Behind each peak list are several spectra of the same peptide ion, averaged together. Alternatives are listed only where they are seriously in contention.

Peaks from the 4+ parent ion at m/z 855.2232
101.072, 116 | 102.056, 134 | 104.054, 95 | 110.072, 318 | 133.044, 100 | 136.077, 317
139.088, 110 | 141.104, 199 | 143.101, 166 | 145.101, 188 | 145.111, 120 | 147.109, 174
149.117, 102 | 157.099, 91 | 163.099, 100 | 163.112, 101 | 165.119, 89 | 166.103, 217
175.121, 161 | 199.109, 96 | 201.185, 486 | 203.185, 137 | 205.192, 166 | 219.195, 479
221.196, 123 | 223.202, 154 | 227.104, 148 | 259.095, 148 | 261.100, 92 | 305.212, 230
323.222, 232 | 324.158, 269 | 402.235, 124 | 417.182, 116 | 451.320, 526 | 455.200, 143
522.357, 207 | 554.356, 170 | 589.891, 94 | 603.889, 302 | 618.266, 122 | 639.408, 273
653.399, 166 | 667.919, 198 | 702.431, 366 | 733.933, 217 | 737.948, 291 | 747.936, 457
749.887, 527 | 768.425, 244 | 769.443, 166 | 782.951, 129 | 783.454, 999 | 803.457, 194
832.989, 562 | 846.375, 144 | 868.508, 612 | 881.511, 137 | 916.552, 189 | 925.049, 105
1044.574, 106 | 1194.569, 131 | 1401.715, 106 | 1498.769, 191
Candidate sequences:
  [iTRAQ8plex]-K[iTRAQ8plex]ELAGVAGC[Carbamidomethyl]AVAIAPPEMYIDMAK[iTRAQ8plex] - very high
Calculated mass: 3416.8638 Da; Protein match: Triosephosphate isomerase (tpiA, P0A858); Species: Escherichia coli; Order taken from the database: K1-G5, P16-M18
Assigned peaks: 102.06 (imm. E) | 104.05 (imm. M) | 133.04 (imm. C(cam)) | 136.08 (imm. Y) | 157.10 (internal GV) | 199.11 (internal PE-CO) | 227.10 (internal PE) | 305.21 (intact tag) | 324.16 (internal PPE) | 451.32 (y1+) | 455.20 (internal PPEM) | 522.36 (y2+) | 554.36 (b5++) | 603.89 (b6++) | 618.27 (internal PPEMY) | 639.41 (b7++) | 653.40 (y3+) | 667.92 (b8++) | 747.94 (b9++) | 749.89 (y10++) | 768.43 (y4+) | 783.45 (b10++) | 832.99 (b11++) | 868.51 (b12++) | 881.51 (y5+) | 925.05 (b13++) | 1044.57 (y6+) | 1401.72 (y9+) | 1498.77 (y10+)

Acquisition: organism=Escherichia coli. Peptides were fragmented with HCD.